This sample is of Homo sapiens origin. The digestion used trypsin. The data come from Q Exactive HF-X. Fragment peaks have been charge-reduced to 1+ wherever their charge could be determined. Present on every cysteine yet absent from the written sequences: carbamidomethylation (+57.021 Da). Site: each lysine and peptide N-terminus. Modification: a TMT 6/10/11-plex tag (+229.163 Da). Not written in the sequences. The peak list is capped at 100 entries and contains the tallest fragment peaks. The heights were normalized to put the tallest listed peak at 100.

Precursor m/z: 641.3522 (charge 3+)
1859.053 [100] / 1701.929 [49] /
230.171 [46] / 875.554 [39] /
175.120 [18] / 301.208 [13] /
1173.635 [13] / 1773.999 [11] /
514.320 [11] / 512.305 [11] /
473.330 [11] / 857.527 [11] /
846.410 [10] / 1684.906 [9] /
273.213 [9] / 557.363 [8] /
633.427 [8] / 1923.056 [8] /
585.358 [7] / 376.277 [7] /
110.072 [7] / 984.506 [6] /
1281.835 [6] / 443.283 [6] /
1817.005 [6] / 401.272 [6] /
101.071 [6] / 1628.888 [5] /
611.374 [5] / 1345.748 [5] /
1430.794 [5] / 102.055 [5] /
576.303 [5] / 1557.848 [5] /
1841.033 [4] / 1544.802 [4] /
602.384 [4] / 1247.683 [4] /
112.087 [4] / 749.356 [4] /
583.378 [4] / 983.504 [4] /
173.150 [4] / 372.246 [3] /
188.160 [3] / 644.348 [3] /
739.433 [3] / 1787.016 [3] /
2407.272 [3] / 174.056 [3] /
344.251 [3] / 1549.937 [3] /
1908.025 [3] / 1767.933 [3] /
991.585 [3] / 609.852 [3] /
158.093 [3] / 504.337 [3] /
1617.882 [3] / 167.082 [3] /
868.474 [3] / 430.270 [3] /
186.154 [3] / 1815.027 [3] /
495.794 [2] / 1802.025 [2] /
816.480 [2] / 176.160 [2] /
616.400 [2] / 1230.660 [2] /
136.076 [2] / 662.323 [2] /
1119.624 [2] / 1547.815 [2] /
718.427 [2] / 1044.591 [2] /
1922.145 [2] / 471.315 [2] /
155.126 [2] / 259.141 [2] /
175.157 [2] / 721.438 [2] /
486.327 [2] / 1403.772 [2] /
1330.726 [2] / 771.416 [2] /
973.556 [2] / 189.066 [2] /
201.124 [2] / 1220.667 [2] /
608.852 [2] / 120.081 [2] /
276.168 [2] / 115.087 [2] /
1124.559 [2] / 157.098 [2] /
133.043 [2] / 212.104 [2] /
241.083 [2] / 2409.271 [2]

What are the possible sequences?
AQM[+15.9949]VQEDLEKTR
Match probability: 0.99

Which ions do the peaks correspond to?
immonium Q = 101.071, immonium E = 102.055, immonium R-NH3 = 112.087, y1-NH3 = 158.093, y1 = 175.120, tag ion = 230.171, y2-NH3 = 259.141, a1 = 273.213, y2 = 276.168, b1 = 301.208, a2 = 401.272, y6++ = 495.794, b3-CH4SO = 512.305, b3 = 576.303, b4-CH4SO = 611.374, y3-NH3 = 616.400, y3 = 633.427, b5-CH4SO = 739.433, b6-CH4SO = 868.474, y5 = 875.554, y6-NH3 = 973.556, b7-CH4SO = 983.504, y7 = 1119.624, y8-NH3 = 1230.660, y8 = 1247.683, y11-CH4SO = 1557.848, b10-H2O = 1628.888

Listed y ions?
y1, y2, y3, y5, y6, y7 and y8.

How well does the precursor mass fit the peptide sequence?
Since the calculated m/z is 641.3521, the error works out to +0.2 ppm.

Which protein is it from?
Moesin (MSN, P26038), residues 449 to 460.

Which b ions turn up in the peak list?
b1 and b3.